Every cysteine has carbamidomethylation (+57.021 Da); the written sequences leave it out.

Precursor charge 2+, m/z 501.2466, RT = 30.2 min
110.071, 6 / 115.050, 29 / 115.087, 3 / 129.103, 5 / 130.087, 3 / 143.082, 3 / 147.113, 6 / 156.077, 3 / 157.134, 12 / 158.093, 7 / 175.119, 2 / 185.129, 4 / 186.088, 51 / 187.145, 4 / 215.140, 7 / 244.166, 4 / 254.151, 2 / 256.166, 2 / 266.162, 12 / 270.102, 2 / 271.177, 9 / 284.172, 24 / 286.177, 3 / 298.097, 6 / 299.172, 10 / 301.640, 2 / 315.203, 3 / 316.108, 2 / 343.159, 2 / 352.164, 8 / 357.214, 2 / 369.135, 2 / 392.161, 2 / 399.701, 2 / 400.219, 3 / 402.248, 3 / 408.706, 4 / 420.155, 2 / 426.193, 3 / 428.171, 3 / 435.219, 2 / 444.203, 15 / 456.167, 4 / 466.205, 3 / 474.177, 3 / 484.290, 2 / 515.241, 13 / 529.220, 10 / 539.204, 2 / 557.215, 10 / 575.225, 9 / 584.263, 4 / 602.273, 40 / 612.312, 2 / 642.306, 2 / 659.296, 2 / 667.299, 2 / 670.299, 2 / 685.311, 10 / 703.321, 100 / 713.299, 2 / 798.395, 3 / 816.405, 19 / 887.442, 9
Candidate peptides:
- [+43.0058]-AAITSACHK - 99%
Modifications: carbamylation on the N-terminus | Precursor error: +2.6 ppm | Species: Homo sapiens | Neutral mass: 1000.479 Da
Fragment assignments: 110.071 -> immonium H, 115.050 -> b1, 129.103 -> y1-H2O, 130.087 -> y1-NH3, 147.113 -> y1, 157.134 -> internal-AI-CO, 158.093 -> a2, 185.129 -> internal-AI, 186.088 -> b2, 187.145 -> internal-IT-CO, 215.140 -> internal-IT, 266.162 -> y2-H2O, 270.102 -> internal-CH-CO, 271.177 -> a3, 284.172 -> y2, 286.177 -> internal-AIT, 298.097 -> internal-CH, 299.172 -> b3, 301.640 -> y5^2, 343.159 -> y6-H2O^2, 352.164 -> y6^2, 369.135 -> internal-ACH, 399.701 -> y7-H2O^2, 400.219 -> b4, 408.706 -> y7^2, 420.155 -> internal-TSAC, 426.193 -> y3-H2O, 435.219 -> y8-H2O^2, 444.203 -> y3, 456.167 -> internal-SACH, 515.241 -> y4, 584.263 -> y5-H2O, 602.273 -> y5, 685.311 -> y6-H2O, 703.321 -> y6, 798.395 -> y7-H2O, 816.405 -> y7, 887.442 -> y8

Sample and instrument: Organism(s): Homo sapiens. Recorded for this sample: clinical group: histologically normal; time: fetal; material: placenta; extract: basic reversed-phase peptide fractionation; method: basic reversed-phase fractionation, LTQ Orbitrap Elite; fraction: 09. Method used for fragmentation: HCD.